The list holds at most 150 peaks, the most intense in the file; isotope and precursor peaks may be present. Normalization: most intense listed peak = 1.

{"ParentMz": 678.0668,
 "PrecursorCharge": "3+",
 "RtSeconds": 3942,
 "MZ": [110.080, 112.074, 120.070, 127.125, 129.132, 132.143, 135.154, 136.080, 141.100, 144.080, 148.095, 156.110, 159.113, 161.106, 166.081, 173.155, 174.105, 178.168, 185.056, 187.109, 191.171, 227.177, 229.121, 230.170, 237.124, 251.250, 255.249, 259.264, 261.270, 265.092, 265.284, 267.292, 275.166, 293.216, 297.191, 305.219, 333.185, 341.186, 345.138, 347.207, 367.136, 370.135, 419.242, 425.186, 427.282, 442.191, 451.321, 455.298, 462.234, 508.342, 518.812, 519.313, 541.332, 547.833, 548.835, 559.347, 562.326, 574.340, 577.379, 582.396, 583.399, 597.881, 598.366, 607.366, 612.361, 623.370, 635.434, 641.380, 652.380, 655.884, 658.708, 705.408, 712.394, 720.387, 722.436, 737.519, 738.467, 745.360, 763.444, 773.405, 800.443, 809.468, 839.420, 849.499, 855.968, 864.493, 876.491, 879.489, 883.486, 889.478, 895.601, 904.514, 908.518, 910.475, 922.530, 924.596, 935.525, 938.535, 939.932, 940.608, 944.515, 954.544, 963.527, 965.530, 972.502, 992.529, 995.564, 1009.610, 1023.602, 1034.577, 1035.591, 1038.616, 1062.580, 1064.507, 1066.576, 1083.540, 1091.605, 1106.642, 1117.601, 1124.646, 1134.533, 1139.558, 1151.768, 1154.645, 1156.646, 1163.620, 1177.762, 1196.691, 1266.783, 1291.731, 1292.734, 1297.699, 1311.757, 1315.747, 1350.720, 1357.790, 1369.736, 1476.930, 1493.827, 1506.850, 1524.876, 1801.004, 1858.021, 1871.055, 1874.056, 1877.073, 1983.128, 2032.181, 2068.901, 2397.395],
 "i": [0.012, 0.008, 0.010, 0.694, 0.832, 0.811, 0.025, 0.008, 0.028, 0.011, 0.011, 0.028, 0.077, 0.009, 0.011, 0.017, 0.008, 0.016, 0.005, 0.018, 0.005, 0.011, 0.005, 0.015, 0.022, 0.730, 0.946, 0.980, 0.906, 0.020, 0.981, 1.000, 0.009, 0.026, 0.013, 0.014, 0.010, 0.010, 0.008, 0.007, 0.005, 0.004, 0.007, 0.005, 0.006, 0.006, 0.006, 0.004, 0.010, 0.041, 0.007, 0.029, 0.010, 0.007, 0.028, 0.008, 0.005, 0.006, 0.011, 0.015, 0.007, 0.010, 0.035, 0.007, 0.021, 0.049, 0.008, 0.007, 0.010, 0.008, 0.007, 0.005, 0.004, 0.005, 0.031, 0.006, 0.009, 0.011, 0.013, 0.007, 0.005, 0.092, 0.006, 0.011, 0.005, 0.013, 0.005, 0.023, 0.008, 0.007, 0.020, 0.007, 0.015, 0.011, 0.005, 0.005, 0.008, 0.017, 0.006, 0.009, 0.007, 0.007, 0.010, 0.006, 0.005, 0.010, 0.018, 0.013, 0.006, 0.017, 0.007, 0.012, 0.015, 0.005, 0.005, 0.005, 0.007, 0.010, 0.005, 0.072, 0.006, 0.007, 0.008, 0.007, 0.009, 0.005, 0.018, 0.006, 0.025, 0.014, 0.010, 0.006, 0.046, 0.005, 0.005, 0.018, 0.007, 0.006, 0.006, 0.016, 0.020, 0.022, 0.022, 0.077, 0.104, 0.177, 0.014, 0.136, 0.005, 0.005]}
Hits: {"[TMTpro]-K[TMTpro]GENSVSVDGK[TMTpro]": 0.90}
Mods: a TMTpro tag on the N-terminus, a TMTpro tag on K1 and a TMTpro tag on K11
Chemical formula: C69[13C]21H153N17[15N]6O28
Cleavages seen: 8 of 10
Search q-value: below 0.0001
Neutral mass: 2031.179 Da
Ions assigned: [(451.321, "y1"), (508.342, "y2"), (623.370, "y3"), (722.436, "y4"), (809.468, "y5"), (995.564, "y7"), (737.519, "b1"), (519.313, "b4²⁺"), (1124.646, "b5"), (612.361, "b6²⁺"), (655.884, "b7²⁺"), (705.408, "b8²⁺"), (1524.876, "b9"), (1091.605, "y8-H2O"), (1106.642, "b5-H2O"), (1506.850, "b9-H2O"), (895.601, "a3"), (2032.181, "prec"), (127.125, "reporter ion"), (129.132, "reporter ion"), (132.143, "reporter ion"), (135.154, "reporter ion")]

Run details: Sample from Cricetulus griseus. Sample details: run type: fraction series; strain: CHO-K1 GS; material: cells; extract: tryptic peptides, high pH reversed-phase fraction; fraction: fraction 3. Proteins were proteolysed with trypsin. The instrument used was timsTOF Pro.